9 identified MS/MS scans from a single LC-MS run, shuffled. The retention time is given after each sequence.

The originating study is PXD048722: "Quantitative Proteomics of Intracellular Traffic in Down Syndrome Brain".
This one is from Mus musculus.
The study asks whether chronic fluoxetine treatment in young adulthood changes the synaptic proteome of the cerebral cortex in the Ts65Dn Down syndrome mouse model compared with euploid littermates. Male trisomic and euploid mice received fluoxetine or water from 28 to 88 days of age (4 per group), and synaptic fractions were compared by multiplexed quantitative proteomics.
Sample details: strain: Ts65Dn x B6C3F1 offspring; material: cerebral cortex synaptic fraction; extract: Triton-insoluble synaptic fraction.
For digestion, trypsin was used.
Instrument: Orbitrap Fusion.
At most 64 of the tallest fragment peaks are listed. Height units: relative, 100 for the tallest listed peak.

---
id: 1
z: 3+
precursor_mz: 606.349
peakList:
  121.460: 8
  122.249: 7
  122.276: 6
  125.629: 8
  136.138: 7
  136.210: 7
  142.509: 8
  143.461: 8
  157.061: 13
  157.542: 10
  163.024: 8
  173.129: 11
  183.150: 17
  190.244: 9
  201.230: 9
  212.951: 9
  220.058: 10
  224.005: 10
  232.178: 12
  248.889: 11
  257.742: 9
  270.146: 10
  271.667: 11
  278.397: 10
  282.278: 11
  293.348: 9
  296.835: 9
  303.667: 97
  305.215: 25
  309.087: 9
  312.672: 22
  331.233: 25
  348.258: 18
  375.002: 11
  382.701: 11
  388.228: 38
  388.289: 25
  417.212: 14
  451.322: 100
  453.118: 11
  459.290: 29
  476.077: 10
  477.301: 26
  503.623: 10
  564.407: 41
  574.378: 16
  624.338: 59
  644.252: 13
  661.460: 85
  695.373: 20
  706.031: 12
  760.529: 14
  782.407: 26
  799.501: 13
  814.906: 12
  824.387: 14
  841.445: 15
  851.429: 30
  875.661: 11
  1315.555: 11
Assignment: [TMTpro]-ATM[Oxidation]ASSLSSPLK[TMTpro]
Estimated confidence: near certain, 99%
Explained peaks: y1 = 451.322 | y3 = 661.460 | b3 = 624.338 | y2 = 564.407 | b6-H2O = 851.429 | b2-H2O = 459.290 | b2 = 477.301 | b5 = 782.407 | y3 2+ = 331.233 | cleaved tag = 305.215 | b4 = 695.373 | a1 = 348.258
RT: 104.6 min

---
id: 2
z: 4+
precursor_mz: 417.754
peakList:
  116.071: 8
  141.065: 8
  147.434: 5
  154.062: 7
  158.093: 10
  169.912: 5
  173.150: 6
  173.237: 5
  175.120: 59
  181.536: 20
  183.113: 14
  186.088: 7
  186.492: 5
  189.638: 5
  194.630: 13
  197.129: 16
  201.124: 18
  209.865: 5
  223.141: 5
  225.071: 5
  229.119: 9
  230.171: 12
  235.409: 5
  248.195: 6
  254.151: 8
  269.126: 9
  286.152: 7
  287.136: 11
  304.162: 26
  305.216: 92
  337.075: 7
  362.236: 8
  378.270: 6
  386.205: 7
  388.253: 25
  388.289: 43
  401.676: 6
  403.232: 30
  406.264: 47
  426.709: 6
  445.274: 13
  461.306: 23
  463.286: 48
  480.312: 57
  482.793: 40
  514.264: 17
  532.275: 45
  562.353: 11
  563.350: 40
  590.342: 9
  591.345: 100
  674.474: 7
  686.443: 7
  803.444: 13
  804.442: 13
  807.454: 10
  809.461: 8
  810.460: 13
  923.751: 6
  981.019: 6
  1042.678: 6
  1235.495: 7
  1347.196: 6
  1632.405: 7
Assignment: [TMTpro]-TGQIK[TMTpro]EVER
Estimated confidence: near certain, 99%
Explained peaks: b3 = 591.345 | cleaved tag = 305.216 | y1 = 175.120 | b2 = 463.286 | b1 = 406.264 | y4 = 532.275 | a3 = 563.350 | y5 2+ = 482.793 | y3 = 403.232 | y2 = 304.162 | EV-CO internal = 201.124 | y4-H2O = 514.264 | b2-H2O = 445.274 | y2-NH3 = 287.136 | K[TMTpro]E internal = 562.353 | y1-NH3 = 158.093 | EV internal = 229.119 | GQ internal = 186.088 | y3-NH3 = 386.205 | y2-H2O = 286.152 | a1 = 378.270
RT: 60.0 min

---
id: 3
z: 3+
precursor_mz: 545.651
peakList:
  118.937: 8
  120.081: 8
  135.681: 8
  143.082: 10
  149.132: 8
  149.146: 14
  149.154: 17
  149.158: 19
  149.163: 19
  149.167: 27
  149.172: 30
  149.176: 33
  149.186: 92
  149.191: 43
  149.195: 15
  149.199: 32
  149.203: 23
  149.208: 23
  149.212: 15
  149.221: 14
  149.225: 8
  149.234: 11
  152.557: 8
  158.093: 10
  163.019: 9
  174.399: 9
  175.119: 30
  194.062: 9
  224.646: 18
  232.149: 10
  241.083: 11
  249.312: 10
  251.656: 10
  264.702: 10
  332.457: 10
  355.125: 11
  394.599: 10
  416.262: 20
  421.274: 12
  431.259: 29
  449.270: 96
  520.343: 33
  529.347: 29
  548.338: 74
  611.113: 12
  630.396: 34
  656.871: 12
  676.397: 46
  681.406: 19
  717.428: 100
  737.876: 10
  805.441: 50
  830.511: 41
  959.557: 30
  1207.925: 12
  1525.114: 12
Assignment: [TMTpro]-GSVQELSTIQIR
Estimated confidence: near certain, 99%
Explained peaks: y6 = 717.428 | b2 = 449.270 | b3 = 548.338 | b5 = 805.441 | b4 = 676.397 | y7 = 830.511 | y5 = 630.396 | a3 = 520.343 | y8 = 959.557 | y1 = 175.119 | b2-H2O = 431.259 | y4 = 529.347 | y3 = 416.262 | a2 = 421.274 | y1-NH3 = 158.093
RT: 123.5 min

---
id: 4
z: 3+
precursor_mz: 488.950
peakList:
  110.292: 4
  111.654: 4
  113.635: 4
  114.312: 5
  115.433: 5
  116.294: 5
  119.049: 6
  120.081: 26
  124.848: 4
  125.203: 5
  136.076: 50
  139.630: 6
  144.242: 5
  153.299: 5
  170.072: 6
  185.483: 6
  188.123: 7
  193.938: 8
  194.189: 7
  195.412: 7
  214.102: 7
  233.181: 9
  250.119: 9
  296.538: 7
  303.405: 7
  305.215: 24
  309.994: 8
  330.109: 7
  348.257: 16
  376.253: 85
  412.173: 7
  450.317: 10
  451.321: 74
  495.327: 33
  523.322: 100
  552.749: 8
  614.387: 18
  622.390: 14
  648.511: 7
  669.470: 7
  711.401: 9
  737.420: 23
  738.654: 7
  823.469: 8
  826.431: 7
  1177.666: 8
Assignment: [TMTpro]-AFVDNYK[TMTpro]
Estimated confidence: near certain, 99%
Explained peaks: b2 = 523.322 | b1 = 376.253 | y1 = 451.321 | immonium Y = 136.076 | a2 = 495.327 | immonium F = 120.081 | cleaved tag = 305.215 | b4 = 737.420 | y2 = 614.387 | a1 = 348.257 | b3 = 622.390 | y3-NH3 = 711.401 | y4-NH3 = 826.431
RT: 108.8 min

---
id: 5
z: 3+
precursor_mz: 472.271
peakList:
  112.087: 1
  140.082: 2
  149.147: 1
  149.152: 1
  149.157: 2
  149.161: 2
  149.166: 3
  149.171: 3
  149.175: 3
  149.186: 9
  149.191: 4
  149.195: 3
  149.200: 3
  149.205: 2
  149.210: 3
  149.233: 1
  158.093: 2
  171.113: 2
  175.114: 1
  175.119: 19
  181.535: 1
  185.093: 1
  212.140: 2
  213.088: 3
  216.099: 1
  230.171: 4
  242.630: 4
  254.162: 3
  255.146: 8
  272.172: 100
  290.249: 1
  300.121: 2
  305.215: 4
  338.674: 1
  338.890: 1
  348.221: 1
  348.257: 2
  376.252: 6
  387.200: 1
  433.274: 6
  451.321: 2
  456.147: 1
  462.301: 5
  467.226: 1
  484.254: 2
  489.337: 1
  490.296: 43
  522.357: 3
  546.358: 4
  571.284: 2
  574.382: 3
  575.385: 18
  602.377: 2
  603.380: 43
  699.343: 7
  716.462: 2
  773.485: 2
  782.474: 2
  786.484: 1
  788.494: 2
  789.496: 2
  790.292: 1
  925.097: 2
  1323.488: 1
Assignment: [TMTpro]-AGGLLGASPDPR
Estimated confidence: near certain, 99%
Explained peaks: y2 = 272.172 | b4 = 603.380 | b3 = 490.296 | y1 = 175.119 | a4 = 575.385 | y2-NH3 = 255.146 | y7 = 699.343 | b2 = 433.274 | b1 = 376.252 | a3 = 462.301 | y4 2+ = 242.630 | cleaved tag = 305.215 | PD internal = 213.088 | y2-H2O = 254.162 | b6 = 773.485 | y4 = 484.254 | SPD internal = 300.121 | a1 = 348.257 | y5 = 571.284 | GL internal = 171.113 | y1-NH3 = 158.093 | b5 = 716.462 | SP internal = 185.093 | GAS internal = 216.099 | immonium R-NH3 = 112.087 | y3 = 387.200 | y4-NH3 = 467.226
RT: 97.4 min

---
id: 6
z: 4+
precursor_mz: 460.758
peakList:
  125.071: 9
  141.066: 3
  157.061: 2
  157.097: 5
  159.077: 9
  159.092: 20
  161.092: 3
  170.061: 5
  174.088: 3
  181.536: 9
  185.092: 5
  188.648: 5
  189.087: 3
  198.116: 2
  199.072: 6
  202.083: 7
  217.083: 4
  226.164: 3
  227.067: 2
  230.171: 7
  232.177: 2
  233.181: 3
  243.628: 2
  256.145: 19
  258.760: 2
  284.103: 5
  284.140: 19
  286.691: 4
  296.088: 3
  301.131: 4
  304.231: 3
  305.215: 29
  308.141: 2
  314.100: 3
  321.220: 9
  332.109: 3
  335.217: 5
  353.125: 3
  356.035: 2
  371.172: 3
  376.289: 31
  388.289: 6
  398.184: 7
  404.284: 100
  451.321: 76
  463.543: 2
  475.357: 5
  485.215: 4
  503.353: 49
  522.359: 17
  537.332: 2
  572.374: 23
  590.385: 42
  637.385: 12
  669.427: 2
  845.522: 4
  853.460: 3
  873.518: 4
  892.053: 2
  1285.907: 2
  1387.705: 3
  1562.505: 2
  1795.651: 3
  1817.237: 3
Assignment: [TMTpro]-VVSPWNSEDAK[TMTpro]
Estimated confidence: near certain, 99%
Explained peaks: b1 = 404.284 | y1 = 451.321 | b2 = 503.353 | b3 = 590.385 | a1 = 376.289 | cleaved tag = 305.215 | b3-H2O = 572.374 | immonium W = 159.092 | PW-CO internal = 256.145 | PW internal = 284.140 | y2 = 522.359 | y3 = 637.385 | NS internal = 202.083 | PWN internal = 398.184 | SE-H2O internal = 199.072 | SP-CO internal = 157.097 | a2 = 475.357 | SP internal = 185.092 | a5 = 845.522 | b5 = 873.518 | SPWN internal = 485.215 | SE internal = 217.083 | WN internal = 301.131 | y5 = 853.460 | SE-CO internal = 189.087 | y1 2+ = 226.164 | SPW internal = 371.172 | SED-H2O internal = 314.100 | SED internal = 332.109 | NS-CO internal = 174.088 | b4-H2O = 669.427
RT: 122.0 min

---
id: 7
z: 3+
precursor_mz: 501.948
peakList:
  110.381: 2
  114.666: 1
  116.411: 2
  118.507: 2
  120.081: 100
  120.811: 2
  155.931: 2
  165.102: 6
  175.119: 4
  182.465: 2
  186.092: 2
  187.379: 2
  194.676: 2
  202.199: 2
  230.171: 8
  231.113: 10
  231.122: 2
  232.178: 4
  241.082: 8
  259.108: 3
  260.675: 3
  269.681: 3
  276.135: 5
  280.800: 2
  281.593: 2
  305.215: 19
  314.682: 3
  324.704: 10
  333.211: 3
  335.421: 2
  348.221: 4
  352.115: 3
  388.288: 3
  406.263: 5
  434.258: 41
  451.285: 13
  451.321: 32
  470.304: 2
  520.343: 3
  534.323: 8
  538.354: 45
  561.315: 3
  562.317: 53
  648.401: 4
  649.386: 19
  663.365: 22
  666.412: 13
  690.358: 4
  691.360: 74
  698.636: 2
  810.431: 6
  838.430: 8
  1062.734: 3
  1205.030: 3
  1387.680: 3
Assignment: [TMTpro]-EQEFQSK[TMTpro]
Estimated confidence: near certain, 99%
Explained peaks: immonium F = 120.081 | b3 = 691.360 | b2 = 562.317 | y2 = 538.354 | b1 = 434.258 | y1 = 451.321 | a3 = 663.365 | cleaved tag = 305.215 | y3-NH3 = 649.386 | y3 = 666.412 | y3-H2O 2+ = 324.704 | a2 = 534.323 | b4 = 838.430 | a4 = 810.431 | FQ internal = 276.135 | a1 = 406.263 | y3-H2O = 648.401 | y2-H2O = 520.343 | y2-H2O 2+ = 260.675 | y2 2+ = 269.681
RT: 67.3 min

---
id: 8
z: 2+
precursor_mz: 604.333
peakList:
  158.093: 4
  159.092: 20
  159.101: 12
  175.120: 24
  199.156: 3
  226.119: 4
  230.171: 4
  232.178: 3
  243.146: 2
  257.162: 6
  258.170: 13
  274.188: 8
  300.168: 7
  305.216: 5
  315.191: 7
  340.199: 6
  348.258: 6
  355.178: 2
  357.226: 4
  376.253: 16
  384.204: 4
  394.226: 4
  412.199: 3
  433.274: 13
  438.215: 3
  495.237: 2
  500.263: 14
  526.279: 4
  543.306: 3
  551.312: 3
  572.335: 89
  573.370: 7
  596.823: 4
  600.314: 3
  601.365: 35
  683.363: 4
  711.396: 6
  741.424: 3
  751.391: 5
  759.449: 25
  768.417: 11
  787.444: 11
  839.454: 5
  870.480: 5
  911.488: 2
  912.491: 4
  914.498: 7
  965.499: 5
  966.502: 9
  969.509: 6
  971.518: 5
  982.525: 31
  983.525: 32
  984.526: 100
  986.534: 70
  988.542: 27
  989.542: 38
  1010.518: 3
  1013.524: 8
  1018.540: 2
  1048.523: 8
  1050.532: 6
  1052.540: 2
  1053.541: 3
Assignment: [TMTpro]-AGPAWM[Oxidation]VR
Estimated confidence: near certain, 99%
Explained peaks: precursor-CH4SO 2+ = 572.335 | b4 = 601.365 | a5 = 759.449 | y1 = 175.120 | immonium W = 159.092 | b1 = 376.253 | b2 = 433.274 | y7-CH4SO = 768.417 | b5 = 787.444 | y2 = 274.188 | a4 = 573.370 | a1 = 348.258 | y6-CH4SO = 711.396 | y2-NH3 = 257.162 | b6-CH4SO = 870.480 | cleaved tag = 305.216 | y3-CH4SO = 357.226 | y1-NH3 = 158.093 | y4-CH4SO = 543.306
RT: 85.2 min

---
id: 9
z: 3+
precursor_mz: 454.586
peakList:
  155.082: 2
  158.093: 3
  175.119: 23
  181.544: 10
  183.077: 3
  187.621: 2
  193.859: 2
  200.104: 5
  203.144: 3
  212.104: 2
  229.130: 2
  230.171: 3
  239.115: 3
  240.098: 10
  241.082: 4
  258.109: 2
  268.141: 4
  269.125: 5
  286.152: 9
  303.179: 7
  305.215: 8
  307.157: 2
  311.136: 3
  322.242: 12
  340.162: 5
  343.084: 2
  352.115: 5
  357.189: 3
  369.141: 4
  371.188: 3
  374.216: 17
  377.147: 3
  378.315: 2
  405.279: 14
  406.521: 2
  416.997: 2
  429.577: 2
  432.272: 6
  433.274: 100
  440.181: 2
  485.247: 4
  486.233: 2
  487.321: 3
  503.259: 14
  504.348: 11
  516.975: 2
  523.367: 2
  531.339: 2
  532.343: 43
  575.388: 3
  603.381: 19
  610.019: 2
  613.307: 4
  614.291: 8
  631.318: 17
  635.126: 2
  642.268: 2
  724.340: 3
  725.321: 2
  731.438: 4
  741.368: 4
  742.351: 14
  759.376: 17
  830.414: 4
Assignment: [TMTpro]-QVAQQEAQR
Estimated confidence: near certain, 99%
Explained peaks: b1 = 433.274 | b2 = 532.343 | y1 = 175.119 | b3 = 603.381 | y3 = 374.216 | y5 = 631.318 | y6 = 759.376 | y6-NH3 = 742.351 | y4 = 503.259 | a1 = 405.279 | a2 = 504.348 | QE-H2O internal = 240.098 | y2-NH3 = 286.152 | y5-NH3 = 614.291 | cleaved tag = 305.215 | y2 = 303.179 | AQ internal = 200.104 | y4-H2O = 485.247 | y6-H2O = 741.368 | y5-H2O = 613.307 | y7 = 830.414 | b4 = 731.438 | y1-NH3 = 158.093 | y6-H2O 2+ = 371.188 | y3-NH3 = 357.189 | a3 = 575.388 | y5-H2O 2+ = 307.157 | y4-NH3 = 486.233 | QE internal = 258.109
RT: 23.3 min